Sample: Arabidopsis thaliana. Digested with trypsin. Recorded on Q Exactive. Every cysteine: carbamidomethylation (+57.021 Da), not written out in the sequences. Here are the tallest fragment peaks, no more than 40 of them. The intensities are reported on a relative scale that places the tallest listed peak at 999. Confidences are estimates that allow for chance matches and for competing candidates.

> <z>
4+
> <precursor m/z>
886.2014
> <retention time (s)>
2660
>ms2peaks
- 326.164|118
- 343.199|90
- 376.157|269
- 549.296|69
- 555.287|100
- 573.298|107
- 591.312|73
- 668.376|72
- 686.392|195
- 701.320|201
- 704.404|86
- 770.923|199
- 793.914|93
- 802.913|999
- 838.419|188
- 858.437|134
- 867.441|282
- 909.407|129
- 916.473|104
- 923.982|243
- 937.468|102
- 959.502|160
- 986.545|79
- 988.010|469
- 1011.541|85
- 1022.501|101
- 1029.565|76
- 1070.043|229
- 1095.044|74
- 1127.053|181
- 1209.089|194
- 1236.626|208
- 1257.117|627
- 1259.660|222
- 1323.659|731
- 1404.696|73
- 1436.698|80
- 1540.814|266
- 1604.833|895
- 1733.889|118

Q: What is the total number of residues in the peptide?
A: The peptide is 31 residues long.

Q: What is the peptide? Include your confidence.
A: {"IQTFTLPDLPYDYGALEPAISGEIM(ox)QIHHQK": "95%"}

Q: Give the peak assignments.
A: y4 (549.296), y7 (937.468), y10 (1236.626), y11 (1323.659), y14 (1604.833), y14²⁺ (802.913), y15 (1733.889), y15²⁺ (867.441), y16²⁺ (923.982), y17²⁺ (959.502), y18²⁺ (988.010), y20²⁺ (1127.053), y22²⁺ (1257.117), y22³⁺ (838.419), b3 (343.199), b5 (591.312), b6 (704.404), b8 (916.473), b9 (1029.565), b12 (1404.696), y11-CH4SO (1259.660), y14-CH4SO²⁺ (770.923), y14-H2O²⁺ (793.914), y15-H2O²⁺ (858.437), b5-H2O (573.298), b6-H2O (686.392), b9-H2O (1011.541), int PDLPYD (701.320)

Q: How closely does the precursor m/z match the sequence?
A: The computed m/z is 886.1973; the error is therefore +4.7 ppm.

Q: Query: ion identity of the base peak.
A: You are looking at y14²⁺ at m/z 802.913, which corresponds to the last 14 residues (PAISGEIMQIHHQK), charge 2+.

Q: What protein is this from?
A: Superoxide dismutase [Mn] 1, mitochondrial (MSD1, O81235), residues 28 to 58; it is shared, with other genes numbering 3.